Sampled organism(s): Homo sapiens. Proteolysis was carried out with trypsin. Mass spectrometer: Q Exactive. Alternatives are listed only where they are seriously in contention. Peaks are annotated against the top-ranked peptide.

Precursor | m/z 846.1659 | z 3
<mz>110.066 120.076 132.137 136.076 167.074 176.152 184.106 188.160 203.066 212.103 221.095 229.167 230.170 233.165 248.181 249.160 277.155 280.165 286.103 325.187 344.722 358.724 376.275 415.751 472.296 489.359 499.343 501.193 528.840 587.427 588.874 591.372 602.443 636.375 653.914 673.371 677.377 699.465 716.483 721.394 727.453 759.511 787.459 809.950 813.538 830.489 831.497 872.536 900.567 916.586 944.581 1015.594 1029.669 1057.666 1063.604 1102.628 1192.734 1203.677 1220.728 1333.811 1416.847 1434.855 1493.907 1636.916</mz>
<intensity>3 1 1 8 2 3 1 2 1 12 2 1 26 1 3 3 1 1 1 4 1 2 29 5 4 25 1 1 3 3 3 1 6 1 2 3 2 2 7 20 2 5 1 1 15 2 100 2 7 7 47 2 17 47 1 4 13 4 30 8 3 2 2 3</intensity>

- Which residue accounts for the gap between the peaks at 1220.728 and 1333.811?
  Peak-to-peak difference 113.083; matches leucine or isoleucine (L/I), residue mass 113.084.

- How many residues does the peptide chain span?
  A total of 16 residues.

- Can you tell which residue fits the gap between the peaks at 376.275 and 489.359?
  With a residue mass of 113.084, leucine or isoleucine (L/I) matches the gap of 113.084.

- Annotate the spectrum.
  831.50 b3, 1057.67 b5, 944.58 b4, 1220.73 b6, 376.28 y1, 230.17 intact tag, 489.36 y2, 1029.67 a5, 813.54 y5, 1192.73 a6, 212.10 internal PN, 136.08 imm. Y, 1333.81 b7, 900.57 y6, 916.59 a4, 602.44 y3, 325.19 internal PNI, 1102.63 y8, 1203.68 y9, 249.16 internal IY-CO, 1416.85 b8-H2O, 1636.92 b10, 587.43 b1, 1434.86 b8, 1015.59 y7, 699.47 y4-NH3, 277.16 internal IY, 809.95 b10-H2O++, 203.07 internal SD

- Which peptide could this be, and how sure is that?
  (+229.16)-K(+229.16)EDLIYLTSDSPNILK(+229.16) (prob. 0.99)